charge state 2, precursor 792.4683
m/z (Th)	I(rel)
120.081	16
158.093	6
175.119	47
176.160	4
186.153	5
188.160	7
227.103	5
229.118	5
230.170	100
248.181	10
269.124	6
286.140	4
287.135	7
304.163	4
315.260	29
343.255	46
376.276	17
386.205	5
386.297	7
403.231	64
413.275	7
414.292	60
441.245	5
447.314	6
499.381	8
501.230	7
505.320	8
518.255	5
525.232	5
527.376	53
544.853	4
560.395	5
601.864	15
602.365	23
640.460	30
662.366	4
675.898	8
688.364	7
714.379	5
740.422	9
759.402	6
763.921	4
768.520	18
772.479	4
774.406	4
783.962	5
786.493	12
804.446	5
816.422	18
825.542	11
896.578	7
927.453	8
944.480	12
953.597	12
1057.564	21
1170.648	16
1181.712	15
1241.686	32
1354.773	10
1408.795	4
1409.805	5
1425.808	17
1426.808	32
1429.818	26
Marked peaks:
158.093 y1-NH3
175.119 y1
229.118 LD internal
230.170 tag ion
286.140 GLD internal
287.135 y2-NH3
304.163 y2
315.260 a1
343.255 b1
386.205 y3-NH3
386.297 a2
403.231 y3
414.292 b2
499.381 a3
501.230 y4-NH3
518.255 y4
527.376 b3
640.460 b4
688.364 y6
759.402 y7
768.520 b5
783.962 precursor-NH3++
816.422 y8
825.542 b6
896.578 b7
927.453 y9-NH3
944.480 y9
953.597 b8
1057.564 y10
1170.648 y11
1181.712 b10
1241.686 y12
Candidate sequences:
1. [+229.1629]-LALLQGAGLDVER - 0.99
Modifications: a TMT 6/10/11-plex tag on the N-terminus | Chemical formula: C67[13C]4H123N18[15N]O21 | Mass error: -1.6 ppm | Bond coverage: 12 of 12 | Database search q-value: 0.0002 | Taxon: Homo sapiens | Measured neutral mass: 1582.922 Da

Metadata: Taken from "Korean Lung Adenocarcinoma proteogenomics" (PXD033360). The sample analysed here came from Homo sapiens. Conditions of this sample: material: lung tissue; clinical group: never-smoker lung adenocarcinoma without EGFR or ALK alteration; extract: tryptic peptides, high-pH reversed-phase fraction, global proteome; fraction: 19. The peptides result from digestion with trypsin. Run on Q Exactive, fragmented with HCD.